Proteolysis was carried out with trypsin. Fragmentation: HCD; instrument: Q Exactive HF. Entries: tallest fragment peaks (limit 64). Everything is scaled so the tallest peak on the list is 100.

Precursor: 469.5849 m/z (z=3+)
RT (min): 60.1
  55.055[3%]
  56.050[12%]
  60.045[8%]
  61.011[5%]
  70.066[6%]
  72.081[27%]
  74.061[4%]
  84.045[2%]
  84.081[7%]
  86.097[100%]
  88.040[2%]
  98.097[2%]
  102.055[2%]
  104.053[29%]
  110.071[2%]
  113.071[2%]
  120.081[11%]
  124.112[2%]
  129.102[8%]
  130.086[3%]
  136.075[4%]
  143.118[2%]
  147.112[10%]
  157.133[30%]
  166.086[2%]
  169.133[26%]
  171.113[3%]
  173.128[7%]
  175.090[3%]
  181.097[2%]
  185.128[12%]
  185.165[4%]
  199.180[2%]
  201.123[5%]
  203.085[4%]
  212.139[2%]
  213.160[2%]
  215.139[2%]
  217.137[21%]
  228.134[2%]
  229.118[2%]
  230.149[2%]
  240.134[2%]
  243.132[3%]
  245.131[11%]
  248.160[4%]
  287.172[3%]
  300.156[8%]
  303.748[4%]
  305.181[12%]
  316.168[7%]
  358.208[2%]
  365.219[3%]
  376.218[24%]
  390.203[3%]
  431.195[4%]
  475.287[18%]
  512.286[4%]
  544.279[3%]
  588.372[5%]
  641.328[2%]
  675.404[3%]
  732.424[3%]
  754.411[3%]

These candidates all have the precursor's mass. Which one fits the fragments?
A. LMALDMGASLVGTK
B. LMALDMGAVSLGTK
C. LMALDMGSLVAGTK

Answer: C

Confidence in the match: 99%
Fragment ions: {"60.045": "S immonium", "72.081": "V immonium", "74.061": "y(1)(2+)", "84.081": "K-NH3 immonium", "86.097": "L/I immonium", "88.040": "D immonium", "104.053": "M immonium", "129.102": "y(1)-H2O", "130.086": "y(1)-NH3", "143.118": "internal VA-CO", "147.112": "y(1)", "157.133": "internal AL-CO", "171.113": "internal VA", "173.128": "internal SL-CO", "175.090": "internal MA-CO", "185.128": "internal AL", "185.165": "internal LV-CO", "201.123": "internal SL", "203.085": "internal MA", "213.160": "internal LV", "217.137": "a(2)", "228.134": "internal VAG", "229.118": "internal LD", "230.149": "y(2)-H2O", "245.131": "b(2)", "248.160": "y(2)", "287.172": "y(3)-H2O", "300.156": "internal ALD", "305.181": "y(3)", "316.168": "b(3)", "358.208": "y(4)-H2O", "376.218": "y(4)", "431.195": "internal MALD", "475.287": "y(5)", "544.279": "b(5)", "588.372": "y(6)", "675.404": "y(7)", "732.424": "y(8)"}